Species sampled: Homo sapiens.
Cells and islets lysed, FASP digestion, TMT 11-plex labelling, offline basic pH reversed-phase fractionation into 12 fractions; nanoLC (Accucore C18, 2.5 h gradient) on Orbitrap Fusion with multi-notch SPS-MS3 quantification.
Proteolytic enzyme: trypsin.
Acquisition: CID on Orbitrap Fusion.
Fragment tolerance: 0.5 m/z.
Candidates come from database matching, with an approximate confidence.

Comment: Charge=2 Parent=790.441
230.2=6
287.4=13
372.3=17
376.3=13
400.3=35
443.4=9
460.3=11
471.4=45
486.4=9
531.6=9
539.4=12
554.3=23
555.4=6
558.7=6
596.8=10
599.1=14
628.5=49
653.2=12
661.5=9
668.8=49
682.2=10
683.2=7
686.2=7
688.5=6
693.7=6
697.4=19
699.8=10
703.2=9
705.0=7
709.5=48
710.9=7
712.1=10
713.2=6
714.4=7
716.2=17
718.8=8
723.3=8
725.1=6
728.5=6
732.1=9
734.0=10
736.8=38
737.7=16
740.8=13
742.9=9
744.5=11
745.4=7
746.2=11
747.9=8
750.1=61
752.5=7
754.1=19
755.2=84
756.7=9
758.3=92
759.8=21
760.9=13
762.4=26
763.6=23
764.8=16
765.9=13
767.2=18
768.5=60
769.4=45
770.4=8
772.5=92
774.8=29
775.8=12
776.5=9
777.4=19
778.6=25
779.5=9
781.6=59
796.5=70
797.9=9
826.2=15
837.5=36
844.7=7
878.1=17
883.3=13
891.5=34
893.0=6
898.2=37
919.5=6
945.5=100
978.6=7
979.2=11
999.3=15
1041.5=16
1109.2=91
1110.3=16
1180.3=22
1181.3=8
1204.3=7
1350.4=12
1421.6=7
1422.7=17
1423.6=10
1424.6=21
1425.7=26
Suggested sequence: [TMT6plex]-GLAPEETNYK[TMT6plex]
Chance of being right: 0.99
Bonds covered: 7 of 9
Precursor neutral mass: 1578.867 Da
Fragment matches: 287.4 = b1, 372.3 = a2, 376.3 = y1, 400.3 = b2, 443.4 = a3, 471.4 = b3, 539.4 = y2, 653.2 = y3, 697.4 = b5, 781.6 = p-H2O++, 883.3 = y5, 1041.5 = b8